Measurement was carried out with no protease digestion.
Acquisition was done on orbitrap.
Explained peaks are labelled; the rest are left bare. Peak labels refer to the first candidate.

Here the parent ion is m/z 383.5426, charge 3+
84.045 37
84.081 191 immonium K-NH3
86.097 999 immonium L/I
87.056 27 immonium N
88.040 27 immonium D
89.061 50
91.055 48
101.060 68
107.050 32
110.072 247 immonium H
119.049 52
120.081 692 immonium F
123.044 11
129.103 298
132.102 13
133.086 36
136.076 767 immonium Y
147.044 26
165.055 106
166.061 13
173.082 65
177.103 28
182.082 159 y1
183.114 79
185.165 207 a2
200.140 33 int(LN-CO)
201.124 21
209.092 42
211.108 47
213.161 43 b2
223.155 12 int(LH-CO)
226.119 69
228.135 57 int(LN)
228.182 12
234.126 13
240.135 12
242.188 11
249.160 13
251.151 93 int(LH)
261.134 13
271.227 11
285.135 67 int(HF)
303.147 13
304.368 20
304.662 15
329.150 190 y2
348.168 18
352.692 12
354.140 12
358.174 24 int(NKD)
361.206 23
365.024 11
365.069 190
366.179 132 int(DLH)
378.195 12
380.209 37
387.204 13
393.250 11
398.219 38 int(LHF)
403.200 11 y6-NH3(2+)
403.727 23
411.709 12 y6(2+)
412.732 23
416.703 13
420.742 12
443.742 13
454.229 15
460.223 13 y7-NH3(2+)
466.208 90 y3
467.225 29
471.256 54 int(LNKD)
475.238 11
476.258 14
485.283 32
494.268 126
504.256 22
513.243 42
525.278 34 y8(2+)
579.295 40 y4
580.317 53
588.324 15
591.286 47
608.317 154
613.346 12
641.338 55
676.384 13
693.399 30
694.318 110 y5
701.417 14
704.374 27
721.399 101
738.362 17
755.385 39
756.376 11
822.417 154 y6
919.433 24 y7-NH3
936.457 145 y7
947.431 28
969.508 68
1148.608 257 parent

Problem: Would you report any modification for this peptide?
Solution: No, none to report.

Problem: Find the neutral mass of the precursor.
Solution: 1147.606 Da, i.e. (m/z − 1.00728) × 3.

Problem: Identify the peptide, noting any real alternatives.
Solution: VLNKDLHFY
Reliability: 99%
Next best: n/a

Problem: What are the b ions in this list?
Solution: b2.

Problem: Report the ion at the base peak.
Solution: The ion immonium L/I accounts for m/z 86.097: the immonium ion of leucine or isoleucine.

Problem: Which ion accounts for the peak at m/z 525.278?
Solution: m/z 525.278 is due to y8(2+), that is, the last 8 residues (LNKDLHFY), charge 2+.

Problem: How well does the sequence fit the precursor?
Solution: By calculation the m/z is 383.5415, which means an error of +2.9 ppm.